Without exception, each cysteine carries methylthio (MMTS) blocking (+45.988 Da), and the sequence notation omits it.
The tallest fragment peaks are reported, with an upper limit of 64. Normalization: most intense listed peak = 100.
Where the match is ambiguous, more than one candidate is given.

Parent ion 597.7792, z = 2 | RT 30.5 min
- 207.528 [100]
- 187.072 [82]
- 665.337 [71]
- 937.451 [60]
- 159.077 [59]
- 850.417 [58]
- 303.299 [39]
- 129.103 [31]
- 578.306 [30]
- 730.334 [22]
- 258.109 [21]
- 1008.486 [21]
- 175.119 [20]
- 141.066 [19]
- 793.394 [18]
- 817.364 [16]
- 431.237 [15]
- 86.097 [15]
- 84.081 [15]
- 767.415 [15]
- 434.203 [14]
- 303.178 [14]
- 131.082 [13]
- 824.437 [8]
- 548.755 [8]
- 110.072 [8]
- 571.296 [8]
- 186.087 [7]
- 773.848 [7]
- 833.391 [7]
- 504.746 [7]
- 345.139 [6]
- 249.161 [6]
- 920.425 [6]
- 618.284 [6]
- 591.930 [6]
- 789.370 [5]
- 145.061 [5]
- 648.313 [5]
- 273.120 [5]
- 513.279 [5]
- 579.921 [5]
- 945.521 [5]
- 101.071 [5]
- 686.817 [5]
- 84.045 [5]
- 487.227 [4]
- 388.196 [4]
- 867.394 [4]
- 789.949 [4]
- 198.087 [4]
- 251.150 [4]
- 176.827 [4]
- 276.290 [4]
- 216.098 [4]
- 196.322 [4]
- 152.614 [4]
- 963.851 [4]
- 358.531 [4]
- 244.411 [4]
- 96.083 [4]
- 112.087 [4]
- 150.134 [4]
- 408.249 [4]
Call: GEASGQSFQQR
Match probability: 99%
Theoretical neutral mass: 1193.5425 Da
Precursor mass error: +1.1 ppm
Explained intensity: 56%
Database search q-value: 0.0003
Residues whose order the peaks leave open: G1-E2
Fragment ions:
* 175.12 = y1
* 303.18 = y2
* 431.24 = y3
* 578.31 = y4
* 665.34 = y5
* 793.39 = y6
* 850.42 = y7
* 937.45 = y8
* 1008.49 = y9
* 504.75 = y9^2
* 187.07 = b2
* 258.11 = b3
* 345.14 = b4
* 648.31 = y5-NH3
* 388.20 = y6-H2O^2
* 833.39 = y7-NH3
* 920.43 = y8-NH3
* 159.08 = a2
* 145.06 = int. SG
* 186.09 = int. GQ
* 198.09 = int. QS-H2O
* 216.10 = int. QS
* 273.12 = int. SGQ
* 84.05 = E-H2O immonium
* 101.07 = Q immonium
* 112.09 = R-NH3 immonium

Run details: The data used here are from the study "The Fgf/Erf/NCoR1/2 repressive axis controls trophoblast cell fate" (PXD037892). Origin (species): Mus musculus. The peptides result from digestion with trypsin. The spectra were recorded with HCD fragmentation.